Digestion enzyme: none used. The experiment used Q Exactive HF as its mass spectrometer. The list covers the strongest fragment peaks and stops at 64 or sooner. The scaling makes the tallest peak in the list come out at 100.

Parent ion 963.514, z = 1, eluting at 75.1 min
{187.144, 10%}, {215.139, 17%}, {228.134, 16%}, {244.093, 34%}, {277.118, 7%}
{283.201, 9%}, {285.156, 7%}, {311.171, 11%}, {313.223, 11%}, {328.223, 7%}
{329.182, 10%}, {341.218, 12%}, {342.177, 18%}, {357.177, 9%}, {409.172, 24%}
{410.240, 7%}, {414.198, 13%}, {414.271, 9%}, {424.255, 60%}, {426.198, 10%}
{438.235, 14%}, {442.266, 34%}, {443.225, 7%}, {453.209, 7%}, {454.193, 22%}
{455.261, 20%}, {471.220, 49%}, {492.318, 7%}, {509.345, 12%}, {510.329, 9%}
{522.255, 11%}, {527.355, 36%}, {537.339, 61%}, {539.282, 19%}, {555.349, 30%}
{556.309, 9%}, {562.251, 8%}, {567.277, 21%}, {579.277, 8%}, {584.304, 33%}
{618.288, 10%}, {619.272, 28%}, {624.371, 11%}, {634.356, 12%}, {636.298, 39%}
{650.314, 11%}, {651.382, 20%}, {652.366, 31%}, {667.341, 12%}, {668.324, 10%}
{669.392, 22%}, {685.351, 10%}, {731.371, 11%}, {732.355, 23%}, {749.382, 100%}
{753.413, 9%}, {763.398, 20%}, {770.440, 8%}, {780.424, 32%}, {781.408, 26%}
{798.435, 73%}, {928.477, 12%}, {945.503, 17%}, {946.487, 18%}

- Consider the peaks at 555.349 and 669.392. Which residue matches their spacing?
  Gap of 114.043 observed, consistent with residue mass 114.043 for asparagine (N).

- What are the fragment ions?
  409.172 (y3); 522.255 (y4); 579.277 (y5); 636.298 (y6); 749.382 (y7); 215.139 (b2); 328.223 (b3); 442.266 (b5); 555.349 (b6); 669.392 (b7); 798.435 (b8); 277.118 (y2-H2O); 562.251 (y5-NH3); 618.288 (y6-H2O); 619.272 (y6-NH3); 731.371 (y7-H2O); 732.355 (y7-NH3); 424.255 (b5-H2O); 537.339 (b6-H2O); 651.382 (b7-H2O); 652.366 (b7-NH3); 780.424 (b8-H2O); 781.408 (b8-NH3); 187.144 (a2); 414.271 (a5); 527.355 (a6); 770.440 (a8); 945.503 (prec-H2O); 946.487 (prec-NH3); 228.134 (internal-LN); 244.093 (internal-NE); 285.156 (internal-GLN); 341.218 (internal-ILGG); 342.177 (internal-GGLN); 357.177 (internal-LNE); 414.198 (internal-GLNE)

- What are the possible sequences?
  TILGGLNEF (99%)

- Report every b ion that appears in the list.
  b2, b3, b5, b6, b7 and b8.

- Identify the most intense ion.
  The m/z 749.382 peak is y7, meaning the last 7 residues (LGGLNEF), charge 1+.

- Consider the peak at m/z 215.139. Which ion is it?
  m/z 215.139 is labelled b2, which refers to the first 2 residues (TI), charge 1+.

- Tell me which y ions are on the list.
  y3, y4, y5, y6 and y7.